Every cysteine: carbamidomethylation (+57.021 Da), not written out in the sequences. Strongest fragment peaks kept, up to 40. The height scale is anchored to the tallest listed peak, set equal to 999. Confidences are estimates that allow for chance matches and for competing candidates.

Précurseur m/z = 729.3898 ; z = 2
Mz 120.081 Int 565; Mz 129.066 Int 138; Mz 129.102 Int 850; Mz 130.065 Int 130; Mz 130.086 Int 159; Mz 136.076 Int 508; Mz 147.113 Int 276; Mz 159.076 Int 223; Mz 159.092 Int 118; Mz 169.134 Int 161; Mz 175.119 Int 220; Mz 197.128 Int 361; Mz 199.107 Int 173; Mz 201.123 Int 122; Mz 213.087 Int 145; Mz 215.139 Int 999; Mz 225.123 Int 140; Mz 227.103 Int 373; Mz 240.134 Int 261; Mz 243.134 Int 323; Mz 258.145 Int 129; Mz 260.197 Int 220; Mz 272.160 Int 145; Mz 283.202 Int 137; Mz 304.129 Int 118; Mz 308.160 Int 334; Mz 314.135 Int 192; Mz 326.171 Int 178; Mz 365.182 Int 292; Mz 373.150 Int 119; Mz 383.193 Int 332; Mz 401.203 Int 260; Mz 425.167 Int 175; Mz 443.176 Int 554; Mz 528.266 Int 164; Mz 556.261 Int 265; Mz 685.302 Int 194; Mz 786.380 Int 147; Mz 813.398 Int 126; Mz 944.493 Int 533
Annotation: [(260.197, "y(2)"), (944.493, "y(8)"), (243.134, "b(2)"), (401.203, "b(4)"), (225.123, "b(2)-H2O"), (326.171, "b(3)-H2O"), (383.193, "b(4)-H2O"), (215.139, "a(2)"), (272.160, "internal ITG"), (314.135, "internal PES"), (443.176, "internal PESE"), (556.261, "internal PESEI"), (685.302, "internal PESEIE")]
Peptide matches:
- EITGLPESEIEKL (good)
Molecular formula: C64H108N14O24
Stretches of unproven order: E1-I2, T3-G4, P6-E11, K12-L13

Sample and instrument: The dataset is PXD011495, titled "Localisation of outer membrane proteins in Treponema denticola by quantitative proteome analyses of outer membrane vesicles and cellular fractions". Sampled organism(s): Treponema denticola ATCC 35405. Recorded for this sample: strain: ATCC 35405. Enzymatic digestion was performed using trypsin. Tandem mass spectra were obtained on Q Exactive.